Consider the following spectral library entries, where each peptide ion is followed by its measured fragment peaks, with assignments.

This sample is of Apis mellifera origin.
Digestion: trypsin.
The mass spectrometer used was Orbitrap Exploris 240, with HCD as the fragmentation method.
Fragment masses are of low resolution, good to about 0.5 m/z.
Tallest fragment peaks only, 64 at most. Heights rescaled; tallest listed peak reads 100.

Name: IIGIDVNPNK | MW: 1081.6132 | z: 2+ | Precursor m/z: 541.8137
110.18 <12.0>
120.19 <47.5>
129.24 <23.7> (y1-H2O)
130.24 <10.8>
136.20 <15.2>
143.27 <12.2>
147.22 <14.6> (y1)
169.19 <9.4>
171.24 <9.8>
173.24 <17.5>
175.20 <8.0>
183.20 <7.8>
185.24 <11.3>
186.20 <6.8>
187.24 <28.7>
188.23 <6.3>
199.28 <100.0> (a2)
200.29 <16.6>
201.22 <11.0>
211.22 <9.5>
212.17 <14.4>
213.26 <8.4>
214.23 <6.3>
215.20 <11.7>
219.25 <7.1>
223.20 <6.6>
226.25 <8.3>
227.28 <25.0> (b2)
228.18 <8.7>
229.20 <7.9>
233.31 <9.9>
234.23 <7.2>
235.27 <8.3>
242.27 <6.8>
244.18 <10.1> (y2-NH3)
249.23 <18.0>
261.23 <20.1> (y2)
262.19 <7.2>
277.26 <12.2>
284.28 <19.0> (b3)
286.23 <11.8> (y5++)
298.27 <8.4>
310.29 <7.0>
313.23 <6.5>
318.20 <8.4>
323.28 <6.4>
329.21 <9.4>
340.30 <8.7> (y3-H2O)
341.30 <14.5> (y3-NH3)
358.31 <65.7> (y3)
359.24 <12.9> (y3 iso1)
385.28 <7.9>
391.22 <6.3>
410.31 <7.1>
455.26 <12.1>
472.31 <19.8> (y4)
523.37 <6.4>
524.23 <6.8>
571.42 <12.1> (y5)
686.45 <17.3> (y6)
807.45 <7.0>
856.54 <50.2> (y8)
857.52 <18.3> (y8 iso1)
867.44 <7.8>
//
Confidence in the match: almost certain

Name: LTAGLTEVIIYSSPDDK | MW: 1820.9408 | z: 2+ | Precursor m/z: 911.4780
169.17 <18.3>
171.10 <17.2>
173.13 <13.5>
175.20 <14.7>
185.21 <21.7>
186.14 <18.9>
187.17 <42.3> (a2)
197.16 <54.0> (b2-H2O)
199.21 <24.3>
200.18 <13.1>
201.12 <15.1>
213.20 <25.9>
215.16 <39.0> (b2)
227.20 <25.3>
230.20 <32.1>
231.18 <21.0>
242.15 <17.3>
243.21 <15.5>
244.21 <14.7>
249.20 <13.9>
262.24 <39.6> (y2)
268.21 <20.4> (b3-H2O)
270.11 <18.2>
277.15 <13.0>
283.14 <14.2>
298.23 <14.3>
299.18 <20.4>
315.22 <33.2> (a4)
325.16 <18.0> (b4-H2O)
326.21 <19.3>
328.16 <29.0>
330.23 <26.4>
341.21 <15.0>
342.22 <17.0>
343.22 <37.8> (b4)
344.17 <17.7>
356.27 <14.9>
368.19 <18.5>
369.29 <17.2>
377.25 <13.3> (y3)
383.27 <17.1>
409.36 <15.5>
412.30 <15.6>
428.36 <19.6> (a5)
436.32 <13.7>
438.32 <17.5> (b5-H2O)
443.26 <22.9>
455.25 <14.4>
456.25 <31.5> (b5)
474.25 <100.0> (y4)
475.16 <15.5> (y4 iso1)
482.25 <14.3>
511.26 <12.8>
561.25 <34.4> (y5)
562.28 <14.4> (y5 iso1)
648.33 <41.2> (y6)
649.36 <18.3> (y6 iso1)
811.36 <43.4> (y7)
812.39 <21.6> (y7 iso1)
924.48 <26.8> (y8)
925.50 <20.1> (y8 iso1)
1037.55 <22.2> (y9)
1136.72 <14.0> (y10)
1366.81 <17.3> (y12)
//
Confidence in the match: almost certain